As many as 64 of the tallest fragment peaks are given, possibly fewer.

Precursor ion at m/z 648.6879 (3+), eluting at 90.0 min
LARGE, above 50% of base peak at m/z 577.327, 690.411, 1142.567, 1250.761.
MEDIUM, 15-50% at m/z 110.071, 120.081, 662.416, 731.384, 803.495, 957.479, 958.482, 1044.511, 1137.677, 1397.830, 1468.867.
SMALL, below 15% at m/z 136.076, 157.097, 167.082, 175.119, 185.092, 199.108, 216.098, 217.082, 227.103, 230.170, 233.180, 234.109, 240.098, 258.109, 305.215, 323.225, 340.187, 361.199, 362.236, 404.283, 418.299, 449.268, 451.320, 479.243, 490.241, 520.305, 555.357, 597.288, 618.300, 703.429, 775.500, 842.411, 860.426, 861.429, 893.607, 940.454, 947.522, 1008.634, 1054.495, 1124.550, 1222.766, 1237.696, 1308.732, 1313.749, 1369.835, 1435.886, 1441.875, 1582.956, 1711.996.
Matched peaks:
175.119 y1 +R
361.199 y2 +W
490.241 y3 +E
618.300 y4 +Q
731.384 y5 +L
860.426 y6 +E
957.479 y7 +P
479.243 y7(2+)
1044.511 y8 +S
362.236 b1 +(tmtpro)-G
449.268 b2 +S
520.305 b3 +A
577.327 b4 +G
690.411 b5 +L
803.495 b6 +L
842.411 y6-18
940.454 y7-17
662.416 a5
775.500 a6
216.098 int SAG
340.187 int PEL
597.288 int PELQE
305.215 tag ion
Likeliest peptide: (tmtpro)-GSAGLLPSPELQEWR 0.99
Mods: a TMTpro tag on the N-terminus
Monoisotopic mass: 1943.0437 Da
Error: -0.9 ppm
Intensity explained: 42%
Bond coverage: 14 of 14
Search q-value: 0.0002
Precursor neutral mass: 1943.042 Da
Residues whose order the peaks leave open: none

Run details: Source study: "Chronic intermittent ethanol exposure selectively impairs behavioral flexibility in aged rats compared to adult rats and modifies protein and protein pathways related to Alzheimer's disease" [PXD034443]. Sample origin: Rattus norvegicus. Sample conditions: material: hippocampus; time: young adult (8 weeks old at start); tmt mix: ethanol gavage and water gavage rats; fraction: 2. Proteolysis was carried out with trypsin. Data were collected on Q Exactive HF.